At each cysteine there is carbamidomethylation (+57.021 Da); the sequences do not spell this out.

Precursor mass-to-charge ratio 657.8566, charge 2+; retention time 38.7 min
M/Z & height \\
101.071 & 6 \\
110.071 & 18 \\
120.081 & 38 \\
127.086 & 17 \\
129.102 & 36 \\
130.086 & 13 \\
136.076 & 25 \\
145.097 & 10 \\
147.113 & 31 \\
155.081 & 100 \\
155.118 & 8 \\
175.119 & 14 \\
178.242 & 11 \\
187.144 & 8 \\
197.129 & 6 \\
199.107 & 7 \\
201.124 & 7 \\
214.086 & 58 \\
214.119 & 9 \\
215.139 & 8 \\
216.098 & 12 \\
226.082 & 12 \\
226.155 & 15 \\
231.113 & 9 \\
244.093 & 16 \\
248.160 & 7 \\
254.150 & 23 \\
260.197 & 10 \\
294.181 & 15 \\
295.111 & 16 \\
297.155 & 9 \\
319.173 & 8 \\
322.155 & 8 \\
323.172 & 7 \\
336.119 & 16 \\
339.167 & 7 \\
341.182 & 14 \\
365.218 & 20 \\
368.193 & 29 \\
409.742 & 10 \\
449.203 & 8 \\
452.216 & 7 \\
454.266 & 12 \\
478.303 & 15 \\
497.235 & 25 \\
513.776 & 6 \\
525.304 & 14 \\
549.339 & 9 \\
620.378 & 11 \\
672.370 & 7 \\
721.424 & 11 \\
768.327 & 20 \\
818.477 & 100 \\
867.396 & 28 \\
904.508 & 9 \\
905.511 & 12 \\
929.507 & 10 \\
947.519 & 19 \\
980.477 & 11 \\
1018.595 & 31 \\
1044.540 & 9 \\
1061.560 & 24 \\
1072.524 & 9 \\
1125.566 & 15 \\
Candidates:
1) [Delta:H(2)C(2)]-AGVNEPTAALAFK (prob. 90%)
Theoretical neutral mass: 1313.6980 Da | Error: +0.5 ppm | Share of listed intensity explained: 61% | Backbone bonds with an ion: 11 of 12 | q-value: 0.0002 | Protein: Elongation factor G (fusA, A0A0S3UJJ2) | Position in protein: 306-318 | Organism: Prevotella intermedia | Observed mass: 1313.699 Da | Order not shown by the fragments: A1-G2
Ion assignments: 147.113 y1, 294.181 y2, 365.218 y3, 478.303 y4, 549.339 y5, 620.378 y6, 721.424 y7, 818.477 y8, 409.742 y8²⁺, 947.519 y9, 1061.560 y10, 155.081 b2, 254.150 b3, 368.193 b4, 497.235 b5, 129.102 y1-H2O, 130.086 y1-NH3, 929.507 y9-H2O, 1044.540 y10-NH3, 127.086 a2, 226.155 a3, 199.107 PT internal, 214.119 VN internal, 216.098 NE-CO internal, 226.082 NE-H2O internal, 244.093 NE internal, 341.182 PTAA internal, 454.266 PTAAL internal, 525.304 PTAALA internal, 120.081 imm F

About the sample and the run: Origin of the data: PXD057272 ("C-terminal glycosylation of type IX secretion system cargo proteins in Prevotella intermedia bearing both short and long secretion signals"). This one is from Prevotella intermedia ATCC 25611 = DSM 20706. Proteins were cut into peptides with trypsin. The instrument in this experiment was Orbitrap Fusion Lumos.